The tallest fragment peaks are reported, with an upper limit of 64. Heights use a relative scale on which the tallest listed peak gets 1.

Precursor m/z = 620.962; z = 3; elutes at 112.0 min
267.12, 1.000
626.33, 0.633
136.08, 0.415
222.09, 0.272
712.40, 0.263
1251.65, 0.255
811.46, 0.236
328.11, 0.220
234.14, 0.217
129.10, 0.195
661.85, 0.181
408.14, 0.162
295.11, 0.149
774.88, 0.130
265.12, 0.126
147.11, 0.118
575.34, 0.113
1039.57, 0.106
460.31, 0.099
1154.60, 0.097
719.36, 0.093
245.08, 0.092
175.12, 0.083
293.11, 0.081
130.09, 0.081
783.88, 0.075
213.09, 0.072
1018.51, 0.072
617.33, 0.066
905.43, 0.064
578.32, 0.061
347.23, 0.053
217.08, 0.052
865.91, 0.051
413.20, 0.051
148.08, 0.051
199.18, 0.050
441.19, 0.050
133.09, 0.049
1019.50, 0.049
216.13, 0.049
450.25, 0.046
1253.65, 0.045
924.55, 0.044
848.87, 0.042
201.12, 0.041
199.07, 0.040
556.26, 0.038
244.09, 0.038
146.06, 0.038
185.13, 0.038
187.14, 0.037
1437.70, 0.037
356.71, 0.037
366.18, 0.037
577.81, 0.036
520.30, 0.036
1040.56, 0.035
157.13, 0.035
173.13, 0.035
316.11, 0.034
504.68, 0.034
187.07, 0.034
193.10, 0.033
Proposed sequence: MYEDAPDDIVHDLLSK - confident, 99%
Mods: none
Molecular formula: C81H125N19O29S
Explained intensity: 82%
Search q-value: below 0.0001
Protein match: MlpA (BATR1942_06160, A0ABM5LWN6)
Species: Bacillus atrophaeus
Stretches of unproven order: M1-Y2
Identified fragments:
- 147.11: y_1
- 234.14: y_2
- 347.23: y_3
- 460.31: y_4
- 575.34: y_5
- 712.40: y_6
- 356.71: y_6^2
- 811.46: y_7
- 924.55: y_8
- 1039.57: y_9
- 520.30: y_9^2
- 1154.60: y_10
- 577.81: y_10^2
- 1251.65: y_11
- 626.33: y_11^2
- 661.85: y_12^2
- 1437.70: y_13
- 719.36: y_13^2
- 783.88: y_14^2
- 295.11: b_2
- 129.10: y_1-H2O
- 130.09: y_1-NH3
- 216.13: y_2-H2O
- 617.33: y_11-H2O^2
- 774.88: y_14-H2O^2
- 848.87: b_15-H2O^2
- 267.12: a_2
- 173.13: int. LS-CO
- 187.07: int. DA
- 201.12: int. LS
- 213.09: int. PD
- 217.08: int. ED-CO
- 245.08: int. ED
- 265.12: int. YE-CO
- 293.11: int. YE
- 316.11: int. EDA
- 328.11: int. PDD
- 366.18: int. HDL
- 408.14: int. YED
- 441.19: int. PDDI
- 136.08: imm Y

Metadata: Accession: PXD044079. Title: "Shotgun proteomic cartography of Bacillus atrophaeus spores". Species sampled: Bacillus atrophaeus ATCC 9372. Proteolysis: trypsin. Instrument: Q Exactive HF.